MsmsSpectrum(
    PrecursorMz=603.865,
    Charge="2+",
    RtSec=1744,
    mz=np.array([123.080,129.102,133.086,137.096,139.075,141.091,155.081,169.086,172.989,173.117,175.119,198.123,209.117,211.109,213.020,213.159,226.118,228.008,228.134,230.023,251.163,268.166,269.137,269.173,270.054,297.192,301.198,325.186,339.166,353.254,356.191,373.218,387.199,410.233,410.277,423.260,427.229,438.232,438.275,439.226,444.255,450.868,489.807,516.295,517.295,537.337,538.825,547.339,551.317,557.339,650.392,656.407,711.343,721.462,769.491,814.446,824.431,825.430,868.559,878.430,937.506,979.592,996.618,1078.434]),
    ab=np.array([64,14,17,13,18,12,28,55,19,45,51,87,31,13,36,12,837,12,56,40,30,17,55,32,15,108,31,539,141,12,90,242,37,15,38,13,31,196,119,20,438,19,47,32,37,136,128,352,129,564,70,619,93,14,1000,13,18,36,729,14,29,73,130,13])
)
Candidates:
1. [Acetyl]-APQVLVLAPTR (confident, 99%)
Monoisotopic mass: 1205.7132 Da
Bonds covered: 9 of 10
Source protein: Nucleolar RNA helicase 2 (DDX21, Q9NR30)
Species: Homo sapiens
Measured neutral mass: 1205.715 Da
Residues whose order the peaks leave open: P9-T10
Matched peaks:
y1: 175.119
y3: 373.218
y4: 444.255
y5: 557.339
y6: 656.407
y7: 769.491
y8: 868.559
y9: 996.618
y10++: 547.339
b2: 211.109
b3: 339.166
b4: 438.232
b5: 551.317
b6: 650.392
y3-NH3: 356.191
y4-NH3: 427.229
y9-NH3: 979.592
y9-H2O++: 489.807
y10-NH3++: 538.825
PQ-CO internal: 198.123
VL internal: 213.159
PQ internal: 226.118
QV internal: 228.134
PQV internal: 325.186
PQVLV internal: 537.337

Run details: In terms of species, the sample is from Homo sapiens. Protein digestion was performed with trypsin. Fragmented using HCD.